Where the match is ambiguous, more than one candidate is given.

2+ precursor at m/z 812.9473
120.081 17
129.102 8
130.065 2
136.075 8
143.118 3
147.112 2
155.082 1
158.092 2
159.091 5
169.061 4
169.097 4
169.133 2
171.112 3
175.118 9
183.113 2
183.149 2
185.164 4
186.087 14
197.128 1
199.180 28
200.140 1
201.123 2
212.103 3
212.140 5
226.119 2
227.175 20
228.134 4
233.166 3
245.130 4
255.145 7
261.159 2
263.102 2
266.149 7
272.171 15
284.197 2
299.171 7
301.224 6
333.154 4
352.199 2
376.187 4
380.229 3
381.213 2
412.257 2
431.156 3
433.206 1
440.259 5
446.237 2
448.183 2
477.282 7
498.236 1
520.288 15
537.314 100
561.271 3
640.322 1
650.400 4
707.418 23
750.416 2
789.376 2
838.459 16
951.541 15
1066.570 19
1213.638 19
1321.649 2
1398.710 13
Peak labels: 537.314 -> y5; 199.180 -> a2; 707.418 -> y7; 227.175 -> b2; 1213.638 -> y11; 1066.570 -> y10; 120.081 -> immonium F; 838.459 -> y8; 951.541 -> y9; 272.171 -> y2; 520.288 -> y5-NH3; 186.087 -> internal-GQ; 1398.710 -> y13; 175.118 -> y1; 299.171 -> internal-LGQ; 266.149 -> internal-PPA; 255.145 -> y2-NH3; 440.259 -> y4; 376.187 -> internal-FDL; 245.130 -> internal-LM; 333.154 -> internal-GQF; 650.400 -> y6; 169.097 -> internal-PA; 143.118 -> internal-LG-CO; 171.112 -> internal-LG; 263.102 -> internal-FD; 448.183 -> internal-GQFD; 158.092 -> y1-NH3; 412.257 -> b4; 446.237 -> internal-LGQF; 284.197 -> b3
Candidates: {"LLGQFDLMGIPPAPR": "firm"}
PTMs: none
Calculated mass: 1623.8807 Da
Precursor error: -0.4 ppm
Protein: Chaperone protein DnaK (dnaK_1, A0A9W6GRY0)

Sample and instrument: Urea lysis with sonication, reduction/alkylation, two-step trypsin digestion, high-pH reverse-phase fractionation pooled into four fractions; nanoLC (EASY-nLC 1000) C18 gradient, NSI, Q Exactive Plus data-dependent MS/MS (top 20). Sample conditions: organism: bioreactor microbial community (Methylocystis, Pseudoxanthomonas, Meiothermus); treatment: methane with selenate as electron acceptor. enzyme=trypsin. Recorded with HCD fragmentation (instrument: Q Exactive Plus).